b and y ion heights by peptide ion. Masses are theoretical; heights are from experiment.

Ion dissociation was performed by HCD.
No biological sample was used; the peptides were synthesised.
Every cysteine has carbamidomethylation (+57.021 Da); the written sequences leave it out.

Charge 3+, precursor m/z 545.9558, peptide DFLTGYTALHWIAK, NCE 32
Mz:147.11; int:21; ann:y1
Mz:218.15; int:36; ann:y2
Mz:263.10; int:100; ann:b2
Mz:327.69; int:4; ann:y5++
Mz:331.23; int:11; ann:y3
Mz:376.19; int:11; ann:b3
Mz:384.23; int:3; ann:y6++
Mz:419.75; int:5; ann:y7++
Mz:470.27; int:23; ann:y8++
Mz:477.23; int:6; ann:b4
Mz:517.31; int:27; ann:y4
Mz:551.81; int:19; ann:y9++
Mz:580.32; int:49; ann:y10++
Mz:630.84; int:80; ann:y11++
Mz:654.37; int:34; ann:y5
Mz:687.38; int:32; ann:y12++
Mz:745.38; int:2; ann:b13++
Mz:767.46; int:23; ann:y6
Mz:838.49; int:30; ann:y7
Mz:939.54; int:37; ann:y8
Mz:1102.60; int:6; ann:y9
Mz:1159.63; int:17; ann:y10
Mz:1260.67; int:3; ann:y11

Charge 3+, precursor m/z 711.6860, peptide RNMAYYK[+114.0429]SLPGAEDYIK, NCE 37
Mz:147.11; int:22; ann:y1
Mz:260.20; int:10; ann:y2
Mz:271.15; int:7; ann:b2
Mz:402.19; int:10; ann:b3
Mz:423.26; int:19; ann:y3
Mz:446.72; int:20; ann:y8++
Mz:473.23; int:35; ann:b4
Mz:538.29; int:18; ann:y4
Mz:564.77; int:2; ann:b8++
Mz:636.29; int:73; ann:b5
Mz:667.33; int:10; ann:y5
Mz:738.37; int:9; ann:y6
Mz:795.39; int:30; ann:y7
Mz:798.39; int:2; ann:b13++
Mz:799.36; int:82; ann:b6
Mz:892.44; int:100; ann:y8
Mz:1005.53; int:5; ann:y9
Mz:1041.49; int:9; ann:b7
Mz:1092.56; int:6; ann:y10
Mz:1128.53; int:11; ann:b8
Mz:1241.61; int:5; ann:b9

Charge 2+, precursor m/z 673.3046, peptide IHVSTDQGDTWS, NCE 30
Mz:106.05; int:4; ann:y1
Mz:251.15; int:44; ann:b2
Mz:292.13; int:45; ann:y2
Mz:350.22; int:42; ann:b3
Mz:391.20; int:4; ann:b7++
Mz:393.18; int:6; ann:y3
Mz:419.71; int:3; ann:b8++
Mz:437.25; int:8; ann:b4
Mz:477.22; int:8; ann:b9++
Mz:527.74; int:27; ann:b10++
Mz:538.30; int:5; ann:b5
Mz:620.78; int:2; ann:b11++
Mz:653.33; int:23; ann:b6
Mz:781.38; int:25; ann:b7
Mz:838.41; int:11; ann:b8
Mz:953.43; int:54; ann:b9
Mz:1054.48; int:100; ann:b10
Mz:1240.56; int:2; ann:b11

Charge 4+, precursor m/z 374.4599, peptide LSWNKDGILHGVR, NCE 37
Mz:175.12; int:75; ann:y1
Mz:201.12; int:10; ann:b2
Mz:234.64; int:60; ann:y4++
Mz:274.19; int:8; ann:y2
Mz:291.18; int:11; ann:y5++
Mz:331.21; int:100; ann:y3
Mz:376.23; int:8; ann:y7++
Mz:433.75; int:4; ann:y8++
Mz:468.27; int:96; ann:y4
Mz:497.79; int:7; ann:y9++
Mz:581.35; int:62; ann:y5
Mz:694.44; int:7; ann:y6
Mz:751.46; int:54; ann:y7
Mz:866.48; int:54; ann:y8
Mz:994.58; int:3; ann:y9

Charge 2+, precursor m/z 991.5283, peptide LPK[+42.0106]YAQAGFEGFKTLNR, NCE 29
Mz:175.12; int:7; ann:y1
Mz:381.25; int:49; ann:b3
Mz:503.29; int:13; ann:y4
Mz:544.31; int:19; ann:b4
Mz:615.35; int:15; ann:b5
Mz:743.41; int:7; ann:b6
Mz:801.41; int:6; ann:y14++
Mz:835.48; int:18; ann:y7
Mz:886.46; int:18; ann:y15++
Mz:934.99; int:100; ann:y16++
Mz:964.52; int:5; ann:y8
Mz:1111.59; int:6; ann:y9
Mz:1168.61; int:43; ann:y10
Mz:1239.65; int:39; ann:y11
Mz:1367.71; int:23; ann:y12
Mz:1438.74; int:36; ann:y13
Mz:1601.81; int:27; ann:y14

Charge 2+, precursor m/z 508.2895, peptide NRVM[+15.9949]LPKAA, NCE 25
Mz:161.09; int:13; ann:y2
Mz:259.13; int:1; ann:b4++
Mz:271.15; int:2; ann:b2
Mz:289.19; int:3; ann:y3
Mz:315.67; int:7; ann:b5++
Mz:364.20; int:11; ann:b6++
Mz:370.22; int:2; ann:b3
Mz:386.24; int:21; ann:y4
Mz:428.25; int:22; ann:b7++
Mz:463.77; int:100; ann:b8++
Mz:517.26; int:13; ann:b4
Mz:630.34; int:89; ann:b5
Mz:727.39; int:3; ann:b6
Mz:745.43; int:4; ann:y7
Mz:855.49; int:15; ann:b7

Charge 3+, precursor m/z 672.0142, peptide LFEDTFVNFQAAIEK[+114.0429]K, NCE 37
Mz:147.11; int:9; ann:y1
Mz:261.16; int:46; ann:b2
Mz:389.25; int:100; ann:y2
Mz:505.23; int:9; ann:b4
Mz:518.29; int:62; ann:y3
Mz:606.28; int:15; ann:b5
Mz:631.38; int:50; ann:y4
Mz:702.41; int:60; ann:y5
Mz:753.35; int:18; ann:b6
Mz:773.45; int:88; ann:y6
Mz:852.41; int:8; ann:b7
Mz:901.51; int:21; ann:y7
Mz:966.46; int:7; ann:b8
Mz:1048.58; int:20; ann:y8
Mz:1113.53; int:3; ann:b9
Mz:1162.62; int:24; ann:y9
Mz:1261.69; int:7; ann:y10
Mz:1408.76; int:2; ann:y11